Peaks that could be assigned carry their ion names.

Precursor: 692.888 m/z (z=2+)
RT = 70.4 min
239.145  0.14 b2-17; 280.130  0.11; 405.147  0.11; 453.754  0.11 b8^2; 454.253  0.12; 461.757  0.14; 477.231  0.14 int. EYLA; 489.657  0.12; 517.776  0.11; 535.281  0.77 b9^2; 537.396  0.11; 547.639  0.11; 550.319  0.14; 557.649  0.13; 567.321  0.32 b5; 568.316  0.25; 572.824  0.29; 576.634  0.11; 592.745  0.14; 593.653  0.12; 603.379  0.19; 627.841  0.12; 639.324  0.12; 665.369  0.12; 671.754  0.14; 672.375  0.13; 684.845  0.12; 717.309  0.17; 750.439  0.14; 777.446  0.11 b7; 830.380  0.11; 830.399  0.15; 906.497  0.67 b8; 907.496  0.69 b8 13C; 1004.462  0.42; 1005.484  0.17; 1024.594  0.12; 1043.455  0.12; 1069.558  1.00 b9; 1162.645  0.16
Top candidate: VRPVDPIEYLAL
Est. probability: 0.55
Competing matches: none close

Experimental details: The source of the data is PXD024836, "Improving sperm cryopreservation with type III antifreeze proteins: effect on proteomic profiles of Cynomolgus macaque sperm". Sample conditions: organism: Macaca fascicularis; material: sperm. Peptides were generated by digestion with trypsin. Instrument = timsTOF Pro.